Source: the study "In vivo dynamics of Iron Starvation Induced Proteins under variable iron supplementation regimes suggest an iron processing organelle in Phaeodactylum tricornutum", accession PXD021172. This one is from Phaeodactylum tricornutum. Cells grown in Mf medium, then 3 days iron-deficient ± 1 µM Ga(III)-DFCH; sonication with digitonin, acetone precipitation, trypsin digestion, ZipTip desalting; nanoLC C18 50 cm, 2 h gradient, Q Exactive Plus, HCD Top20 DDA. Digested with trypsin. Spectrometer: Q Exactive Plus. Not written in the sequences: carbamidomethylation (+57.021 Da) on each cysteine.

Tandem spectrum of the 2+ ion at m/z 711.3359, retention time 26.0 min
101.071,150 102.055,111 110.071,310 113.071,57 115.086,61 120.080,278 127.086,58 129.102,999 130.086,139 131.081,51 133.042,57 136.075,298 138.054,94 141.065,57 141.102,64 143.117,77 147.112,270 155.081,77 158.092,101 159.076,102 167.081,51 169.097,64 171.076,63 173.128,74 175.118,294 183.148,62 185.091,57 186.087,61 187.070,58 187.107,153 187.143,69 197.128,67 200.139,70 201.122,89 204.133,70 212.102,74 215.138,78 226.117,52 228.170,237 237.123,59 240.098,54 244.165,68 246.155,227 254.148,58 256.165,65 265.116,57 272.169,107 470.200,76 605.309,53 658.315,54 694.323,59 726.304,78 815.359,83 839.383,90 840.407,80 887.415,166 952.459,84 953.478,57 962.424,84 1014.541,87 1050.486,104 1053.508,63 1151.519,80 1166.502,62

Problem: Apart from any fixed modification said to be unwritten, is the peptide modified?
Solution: Nope.

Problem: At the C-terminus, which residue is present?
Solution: Arginine [R].

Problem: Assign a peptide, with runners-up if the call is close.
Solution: SGSHTLLSYDDAR
Confidence: confident, 99%

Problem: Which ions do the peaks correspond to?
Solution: {"175.12": "y1", "246.16": "y2", "726.30": "y6", "839.38": "y7", "952.46": "y8", "1053.51": "y9", "470.20": "b5", "158.09": "y1-NH3", "110.07": "imm(H)", "136.08": "imm(Y)"}

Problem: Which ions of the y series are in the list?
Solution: y1, y2, y6, y7, y8 and y9.

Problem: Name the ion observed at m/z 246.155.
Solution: The peak at m/z 246.155 is the ion y2, which here means the last 2 residues (AR), charge 1+.

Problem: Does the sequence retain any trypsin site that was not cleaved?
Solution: No missed cleavages.